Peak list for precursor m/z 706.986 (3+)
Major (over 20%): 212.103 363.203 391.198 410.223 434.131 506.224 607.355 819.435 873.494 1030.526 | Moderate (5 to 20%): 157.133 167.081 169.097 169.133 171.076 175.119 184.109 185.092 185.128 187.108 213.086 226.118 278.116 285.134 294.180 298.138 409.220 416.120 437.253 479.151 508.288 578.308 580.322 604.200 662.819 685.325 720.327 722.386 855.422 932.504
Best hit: (pyro)-QPS(ph)LDVDVGDPNPDVVSFR (prob. 99%)
Mods: cyclisation to pyroglutamate on the N-terminus and phosphorylation on S3 | Elemental formula: C89H136N23O35P | Explained intensity: 59% | Protein match: Dual specificity calcium/calmodulin-dependent 3',5'-cyclic nucleotide phosphodiesterase 1B (Pde1b, Q01065) | Location: 463-481 | Neutral mass: 2117.936 Da | Order not shown by the fragments: Q1-D5, V6-D10, P11-N12, S17-F18
Peak identities:
169.097	internal VS-H2O
175.119	y1
184.109	internal PN-CO
185.092	internal DP-CO
187.108	internal VS
212.103	internal PN
213.086	internal DP
278.116	b3-H3PO4
391.198	b4-H3PO4
409.220	y3
410.223	y7++
506.224	b5-H3PO4
508.288	y4
604.200	b5
607.355	y5
722.386	y6
819.435	y7
1030.526	y9

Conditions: The origin of the sample is Mus musculus. Sample details: strain: C57; material: sensorimotor cortex homogenate; treatment: alpha-synuclein preformed fibrils; time: 3 months post-injection; extract: phosphopeptide enrichment (PolyMAC). The peptides come from proteins digested with trypsin. Spectra were recorded on Orbitrap Fusion Lumos using HCD fragmentation.